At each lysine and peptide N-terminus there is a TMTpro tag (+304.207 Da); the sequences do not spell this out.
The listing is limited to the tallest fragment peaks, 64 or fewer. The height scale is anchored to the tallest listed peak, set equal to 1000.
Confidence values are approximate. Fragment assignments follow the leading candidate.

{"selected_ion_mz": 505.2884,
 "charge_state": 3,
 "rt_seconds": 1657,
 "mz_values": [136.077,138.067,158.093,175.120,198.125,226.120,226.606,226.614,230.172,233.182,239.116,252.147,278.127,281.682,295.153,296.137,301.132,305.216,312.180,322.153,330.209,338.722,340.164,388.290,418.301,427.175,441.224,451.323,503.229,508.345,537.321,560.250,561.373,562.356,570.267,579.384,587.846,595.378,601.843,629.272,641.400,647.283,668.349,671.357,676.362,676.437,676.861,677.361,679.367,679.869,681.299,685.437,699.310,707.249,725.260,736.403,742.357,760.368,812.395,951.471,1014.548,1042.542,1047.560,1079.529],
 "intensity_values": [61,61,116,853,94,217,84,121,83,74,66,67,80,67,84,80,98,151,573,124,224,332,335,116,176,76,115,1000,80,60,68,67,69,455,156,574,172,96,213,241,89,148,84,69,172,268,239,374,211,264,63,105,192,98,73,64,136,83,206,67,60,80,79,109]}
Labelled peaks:
158.093 → y1-NH3
175.120 → y1
295.153 → y2-NH3
305.216 → whole tag
312.180 → y2
418.301 → b1
441.224 → y3
537.321 → b6++
570.267 → y4
601.843 → b7++
681.299 → y5-H2O
685.437 → b3-NH3
699.310 → y5
812.395 → y6
951.471 → y7-NH3
1079.529 → y8-NH3
Best hit: LQRLEEEHR (prob. 99%)
Molecular formula: C58[13C]7H109N19[15N]2O20 | Protein match: Plectin (Plec, Q9QXS1) | Location: 2743-2751 | Measured neutral mass: 1512.843 Da | Residues the ladder does not order: Q2-R3

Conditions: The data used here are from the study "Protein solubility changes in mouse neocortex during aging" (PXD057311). The sample was obtained from Mus musculus. Conditions of this sample: run type: fraction series; material: neocortex; fraction: basic pH fraction 54. Digestion enzyme: trypsin. Measured on Orbitrap Exploris 480 (HCD).